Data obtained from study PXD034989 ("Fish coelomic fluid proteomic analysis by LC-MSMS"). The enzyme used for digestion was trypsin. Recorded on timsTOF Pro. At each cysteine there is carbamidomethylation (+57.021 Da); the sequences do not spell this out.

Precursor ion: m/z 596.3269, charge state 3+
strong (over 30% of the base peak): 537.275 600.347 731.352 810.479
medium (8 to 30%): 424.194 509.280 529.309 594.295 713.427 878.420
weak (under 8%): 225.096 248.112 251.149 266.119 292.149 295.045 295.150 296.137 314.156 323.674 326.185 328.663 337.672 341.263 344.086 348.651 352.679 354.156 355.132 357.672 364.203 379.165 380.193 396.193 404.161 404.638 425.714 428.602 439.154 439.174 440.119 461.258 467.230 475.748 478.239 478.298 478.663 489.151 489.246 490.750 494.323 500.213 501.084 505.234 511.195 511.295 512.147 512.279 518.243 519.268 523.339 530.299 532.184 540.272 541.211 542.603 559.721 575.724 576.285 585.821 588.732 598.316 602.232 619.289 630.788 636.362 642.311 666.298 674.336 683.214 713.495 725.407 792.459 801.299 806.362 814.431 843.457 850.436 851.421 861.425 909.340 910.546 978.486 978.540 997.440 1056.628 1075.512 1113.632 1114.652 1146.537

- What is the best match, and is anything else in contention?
  HSAQLHGFVPIAPVGTR - 99%

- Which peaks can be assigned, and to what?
  225.10	b2+
251.15	internal-LH
296.14	b3+
328.66	b6-H2O++
337.67	b6++
357.67	b7-NH3++
424.19	b4+
478.30	internal-PIAPV
489.25	b9++
509.28	a5+
511.30	y5-H2O+
512.28	y5-NH3+
519.27	b5-H2O+
529.31	y5+
537.28	b5+
600.35	y6+
674.34	b6+
713.43	y7+
731.35	b7+
792.46	y8-H2O+
810.48	y8+
878.42	b8+
1056.63	y10+
1113.63	y11+